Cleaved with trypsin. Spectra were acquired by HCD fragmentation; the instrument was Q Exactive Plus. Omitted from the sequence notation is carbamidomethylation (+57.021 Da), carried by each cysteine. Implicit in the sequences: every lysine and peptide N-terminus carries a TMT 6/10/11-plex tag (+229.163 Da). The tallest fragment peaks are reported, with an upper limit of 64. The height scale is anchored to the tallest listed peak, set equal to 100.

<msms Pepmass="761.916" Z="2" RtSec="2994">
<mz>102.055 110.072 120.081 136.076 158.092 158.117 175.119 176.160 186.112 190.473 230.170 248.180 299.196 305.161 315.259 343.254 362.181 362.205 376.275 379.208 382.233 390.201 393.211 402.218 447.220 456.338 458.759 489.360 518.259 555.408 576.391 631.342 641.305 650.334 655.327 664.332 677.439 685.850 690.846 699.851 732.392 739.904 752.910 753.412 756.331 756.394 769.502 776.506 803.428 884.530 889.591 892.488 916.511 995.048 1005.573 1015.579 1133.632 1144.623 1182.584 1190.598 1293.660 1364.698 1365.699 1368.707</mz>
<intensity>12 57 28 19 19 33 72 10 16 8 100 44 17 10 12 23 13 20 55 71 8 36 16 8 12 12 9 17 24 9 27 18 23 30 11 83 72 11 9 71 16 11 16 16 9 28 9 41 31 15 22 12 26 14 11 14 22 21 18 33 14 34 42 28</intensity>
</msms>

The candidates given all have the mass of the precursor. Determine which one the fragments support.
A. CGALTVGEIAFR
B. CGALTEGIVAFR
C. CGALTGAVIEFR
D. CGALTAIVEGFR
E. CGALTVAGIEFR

(D)

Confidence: near certain
Matched peaks: E immonium = 102.055; F immonium = 120.081; y1-17 = 158.092; y1 = 175.119; intact tag = 230.170; y2-17 = 305.161; y3-17 = 362.181; a1 = 362.205; y3 = 379.208; b1 = 390.201; b2 = 447.220; b3 = 518.259; b4 = 631.342; b5 = 732.392; precursor-18^2+ = 752.910; precursor-18^2+ isotope = 753.412; b6 = 803.428; y8 = 892.488; b7 = 916.511; y9 = 1005.573; b8 = 1015.579; y11 = 1133.632; b9 = 1144.623